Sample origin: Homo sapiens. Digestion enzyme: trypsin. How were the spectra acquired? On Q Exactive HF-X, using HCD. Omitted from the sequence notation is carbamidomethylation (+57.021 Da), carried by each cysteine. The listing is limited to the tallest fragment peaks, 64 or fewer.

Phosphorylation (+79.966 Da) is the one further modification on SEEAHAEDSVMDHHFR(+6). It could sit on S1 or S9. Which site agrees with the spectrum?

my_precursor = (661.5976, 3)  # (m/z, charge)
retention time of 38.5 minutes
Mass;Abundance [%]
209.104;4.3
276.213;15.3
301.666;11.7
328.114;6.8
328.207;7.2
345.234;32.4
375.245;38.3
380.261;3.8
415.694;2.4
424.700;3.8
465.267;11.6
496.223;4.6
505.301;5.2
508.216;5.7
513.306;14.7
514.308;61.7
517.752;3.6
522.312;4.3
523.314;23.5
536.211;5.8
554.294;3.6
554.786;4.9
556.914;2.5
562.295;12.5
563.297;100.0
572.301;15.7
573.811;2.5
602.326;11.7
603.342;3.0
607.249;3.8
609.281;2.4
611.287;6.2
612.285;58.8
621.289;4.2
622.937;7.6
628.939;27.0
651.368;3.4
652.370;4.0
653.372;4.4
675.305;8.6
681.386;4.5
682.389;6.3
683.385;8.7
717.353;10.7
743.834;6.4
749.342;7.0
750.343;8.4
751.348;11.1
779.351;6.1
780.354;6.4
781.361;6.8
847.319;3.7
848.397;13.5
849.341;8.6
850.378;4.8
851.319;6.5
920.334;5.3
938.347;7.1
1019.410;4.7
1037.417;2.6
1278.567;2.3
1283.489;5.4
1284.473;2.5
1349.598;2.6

The modification is located at S1, i.e. S(ph)EEAHAEDSVMDHHFR(+6). y11(2+) at 675.305, y12(2+) at 743.834 and y13(2+) at 779.351 can be explained by S1 but not by S9.

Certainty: 99%
Fragment ions:
y2: 328.207
y3: 465.267
y4: 602.326
y4(2+): 301.666
y5: 717.353
y6: 848.397
y6(2+): 424.700
y8(2+): 517.752
y10: 1278.567
y11: 1349.598
y11(2+): 675.305
y12(2+): 743.834
y13(2+): 779.351
y6-H2O(2+): 415.694
b3-H3PO4: 328.114
b5-H3PO4: 536.211
b6-H3PO4: 607.249
b8-H3PO4: 851.319
b9-H3PO4: 938.347
b10-H3PO4: 1037.417
b12-H3PO4: 1283.489
precursor-H3PO4(3+): 628.939